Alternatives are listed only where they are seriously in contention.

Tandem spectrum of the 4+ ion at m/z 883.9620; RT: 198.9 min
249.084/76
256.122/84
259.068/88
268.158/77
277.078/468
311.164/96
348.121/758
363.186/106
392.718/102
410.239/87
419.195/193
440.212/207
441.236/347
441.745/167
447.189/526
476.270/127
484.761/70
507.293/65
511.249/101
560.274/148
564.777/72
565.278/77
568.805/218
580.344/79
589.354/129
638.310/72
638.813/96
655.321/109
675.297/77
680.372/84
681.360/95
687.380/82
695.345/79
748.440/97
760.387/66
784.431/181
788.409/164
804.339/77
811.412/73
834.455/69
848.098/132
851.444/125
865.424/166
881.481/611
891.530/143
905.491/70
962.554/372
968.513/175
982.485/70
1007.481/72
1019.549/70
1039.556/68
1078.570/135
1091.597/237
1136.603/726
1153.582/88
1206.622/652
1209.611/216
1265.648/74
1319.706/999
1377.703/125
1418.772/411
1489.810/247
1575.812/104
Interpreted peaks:
mz,ion
687.380,y7
784.431,y8
392.718,y8++
881.481,y9
968.513,y10
484.761,y10++
1039.556,y11
1136.603,y12
568.805,y12++
1265.648,y13
1575.812,y17
788.409,y17++
680.372,b7
811.412,b8
1078.570,b11
1209.611,b12
1377.703,b14
865.424,b9-NH3
410.239,internal-PVAAA
440.212,internal-PAAAE
507.293,internal-PAPVAA
Best match: NLPGQAVMAPVMPAPVAAAVAPAAAEPASPPPAATATR as its M+1 isotope, probability 0.40 / anything else, probability 0.60
Neutral mass: 3531.819 Da (M+1 peak)

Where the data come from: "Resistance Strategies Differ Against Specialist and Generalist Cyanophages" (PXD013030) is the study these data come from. The sample: organism: Synechococcus; treatment: uninfected. The sample was digested using trypsin. Run on Q Exactive, fragmented with HCD.